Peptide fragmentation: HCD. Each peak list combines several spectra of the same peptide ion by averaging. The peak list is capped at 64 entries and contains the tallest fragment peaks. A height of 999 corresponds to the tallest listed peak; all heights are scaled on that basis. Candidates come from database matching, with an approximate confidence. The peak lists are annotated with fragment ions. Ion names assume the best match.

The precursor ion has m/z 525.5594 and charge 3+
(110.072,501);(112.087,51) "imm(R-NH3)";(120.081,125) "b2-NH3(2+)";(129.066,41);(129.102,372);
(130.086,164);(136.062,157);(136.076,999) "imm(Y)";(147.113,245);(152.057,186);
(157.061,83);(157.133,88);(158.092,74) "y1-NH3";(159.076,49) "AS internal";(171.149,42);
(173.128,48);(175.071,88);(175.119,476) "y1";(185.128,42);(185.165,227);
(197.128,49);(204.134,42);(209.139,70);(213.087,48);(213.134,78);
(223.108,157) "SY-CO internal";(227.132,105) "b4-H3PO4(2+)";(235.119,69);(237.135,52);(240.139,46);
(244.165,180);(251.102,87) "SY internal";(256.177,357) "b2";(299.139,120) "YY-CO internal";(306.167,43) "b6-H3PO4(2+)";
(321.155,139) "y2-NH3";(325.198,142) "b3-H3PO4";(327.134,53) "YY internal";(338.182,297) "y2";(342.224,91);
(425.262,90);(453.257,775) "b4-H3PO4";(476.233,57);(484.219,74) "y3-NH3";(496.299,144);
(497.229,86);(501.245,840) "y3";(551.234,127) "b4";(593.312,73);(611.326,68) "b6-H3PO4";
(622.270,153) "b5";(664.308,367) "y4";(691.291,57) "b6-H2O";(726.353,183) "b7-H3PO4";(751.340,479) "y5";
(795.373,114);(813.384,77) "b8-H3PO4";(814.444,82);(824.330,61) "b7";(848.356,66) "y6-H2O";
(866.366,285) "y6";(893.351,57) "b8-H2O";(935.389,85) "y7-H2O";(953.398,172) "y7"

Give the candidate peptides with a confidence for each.
RVS[Phospho]QASDSYYYR - confident, 99%

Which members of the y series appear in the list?
y1, y2, y3, y4, y5, y6 and y7.

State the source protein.
Protein ElaB (elaB, P0AEH5), residues 53 to 64.

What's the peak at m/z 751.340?
The peak at m/z 751.340 belongs to y5, i.e. the last 5 residues (SYYYR), charge 1+.